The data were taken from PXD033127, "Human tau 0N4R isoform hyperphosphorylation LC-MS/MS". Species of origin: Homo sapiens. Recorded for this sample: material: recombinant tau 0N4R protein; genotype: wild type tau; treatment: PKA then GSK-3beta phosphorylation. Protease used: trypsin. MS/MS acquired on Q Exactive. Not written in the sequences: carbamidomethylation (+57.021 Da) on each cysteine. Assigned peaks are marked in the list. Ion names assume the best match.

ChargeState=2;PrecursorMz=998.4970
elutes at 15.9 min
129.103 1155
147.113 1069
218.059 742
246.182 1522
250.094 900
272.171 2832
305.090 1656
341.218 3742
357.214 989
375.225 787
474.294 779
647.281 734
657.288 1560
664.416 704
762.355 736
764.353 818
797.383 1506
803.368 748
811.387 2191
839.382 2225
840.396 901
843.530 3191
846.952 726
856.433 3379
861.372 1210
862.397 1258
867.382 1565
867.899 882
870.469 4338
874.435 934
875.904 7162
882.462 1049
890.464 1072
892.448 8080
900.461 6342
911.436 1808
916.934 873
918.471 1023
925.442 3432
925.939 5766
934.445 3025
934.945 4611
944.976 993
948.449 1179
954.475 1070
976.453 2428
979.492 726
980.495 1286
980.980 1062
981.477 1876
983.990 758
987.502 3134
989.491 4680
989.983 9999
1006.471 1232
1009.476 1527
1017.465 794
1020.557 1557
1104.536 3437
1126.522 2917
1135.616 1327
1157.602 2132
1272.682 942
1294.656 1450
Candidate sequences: no reliable match